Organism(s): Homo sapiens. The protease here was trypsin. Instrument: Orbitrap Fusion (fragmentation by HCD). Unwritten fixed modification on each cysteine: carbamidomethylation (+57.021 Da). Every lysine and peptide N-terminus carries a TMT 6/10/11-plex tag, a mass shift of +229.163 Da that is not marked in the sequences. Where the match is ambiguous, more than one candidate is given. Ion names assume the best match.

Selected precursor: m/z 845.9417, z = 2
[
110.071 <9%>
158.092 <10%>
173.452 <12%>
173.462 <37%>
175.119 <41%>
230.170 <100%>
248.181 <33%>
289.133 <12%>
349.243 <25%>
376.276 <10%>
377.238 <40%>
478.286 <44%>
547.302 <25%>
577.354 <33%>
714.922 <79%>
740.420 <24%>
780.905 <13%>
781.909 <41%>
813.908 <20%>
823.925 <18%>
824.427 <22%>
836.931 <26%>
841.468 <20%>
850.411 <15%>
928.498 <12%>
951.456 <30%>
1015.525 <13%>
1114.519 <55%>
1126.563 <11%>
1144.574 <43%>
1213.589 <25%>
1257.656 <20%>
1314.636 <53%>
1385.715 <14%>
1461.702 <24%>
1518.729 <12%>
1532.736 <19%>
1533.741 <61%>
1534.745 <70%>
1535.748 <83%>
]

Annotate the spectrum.
158.092: y1-NH3; 175.119: y1; 230.170: whole tag; 289.133: y2-NH3; 349.243: a1; 377.238: b1; 478.286: b2; 547.302: y4; 577.354: b3; 740.420: b4; 836.931: p-H2O^2; 841.468: b5; 850.411: y7; 928.498: b6; 951.456: y8; 1015.525: b7; 1114.519: y9; 1126.563: b8-H2O; 1144.574: b8; 1213.589: y10; 1257.656: b9; 1314.636: y11; 1385.715: b10

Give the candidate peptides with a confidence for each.
FTVYTSSELQMR
Confidence: almost certain
Could also be: n/a

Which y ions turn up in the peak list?
y1, y4, y7, y8, y9, y10 and y11.

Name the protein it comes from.
Sperm acrosome membrane-associated protein 1 (SPACA1, Q9HBV2), residues 197 to 208.

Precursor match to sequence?
The mass error is +5.3 ppm, as the calculated m/z is 845.9372.